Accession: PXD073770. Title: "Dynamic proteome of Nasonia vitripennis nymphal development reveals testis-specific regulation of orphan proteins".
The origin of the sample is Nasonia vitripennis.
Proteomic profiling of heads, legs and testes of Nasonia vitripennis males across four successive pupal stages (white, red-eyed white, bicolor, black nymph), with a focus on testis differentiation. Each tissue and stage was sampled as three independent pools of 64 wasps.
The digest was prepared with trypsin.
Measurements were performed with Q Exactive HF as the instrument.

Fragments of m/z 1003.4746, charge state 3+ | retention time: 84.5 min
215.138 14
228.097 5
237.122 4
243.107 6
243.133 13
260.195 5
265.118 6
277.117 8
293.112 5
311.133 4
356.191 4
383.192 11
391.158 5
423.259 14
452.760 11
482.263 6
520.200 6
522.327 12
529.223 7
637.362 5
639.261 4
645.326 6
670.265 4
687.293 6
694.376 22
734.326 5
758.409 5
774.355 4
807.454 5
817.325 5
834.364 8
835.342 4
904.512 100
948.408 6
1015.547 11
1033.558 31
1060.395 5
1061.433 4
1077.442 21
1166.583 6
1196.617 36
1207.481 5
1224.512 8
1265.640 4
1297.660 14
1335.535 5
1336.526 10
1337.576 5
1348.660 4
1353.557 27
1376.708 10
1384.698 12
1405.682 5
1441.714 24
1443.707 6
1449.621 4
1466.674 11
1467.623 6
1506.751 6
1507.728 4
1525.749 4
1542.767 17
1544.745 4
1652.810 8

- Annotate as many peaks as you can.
  y2+ at 260.195 | y3+ at 423.259 | y4+ at 522.327 | y6+ at 694.376 | y7+ at 807.454 | y8+ at 904.512 | y8++ at 452.760 | y9+ at 1033.558 | y10+ at 1196.617 | y11+ at 1297.660 | y12+ at 1384.698 | y13+ at 1441.714 | y14+ at 1542.767 | b2+ at 243.133 | b5+ at 529.223 | b7+ at 687.293 | b8+ at 834.364 | b9+ at 948.408 | b10+ at 1077.442 | b11+ at 1224.512 | b12+ at 1353.557 | y9-H2O+ at 1015.547 | y14-NH3+ at 1525.749 | b7-NH3+ at 670.265 | b11-NH3+ at 1207.481 | b12-H2O+ at 1335.535 | b12-NH3+ at 1336.526 | b13-NH3+ at 1449.621 | a2+ at 215.138 | internal-TY-CO at 237.122 | internal-TY at 265.118 | internal-EF at 277.117 | internal-YE at 293.112 | internal-PIGD at 383.192 | internal-FNE at 391.158 | internal-PIGDV at 482.263 | internal-NEFE at 520.200 | internal-PIGDVY at 645.326

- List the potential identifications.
  IEGNDSAFNEFEITGSTYEPIGDVYLK
Match probability: 99%
Also possible: -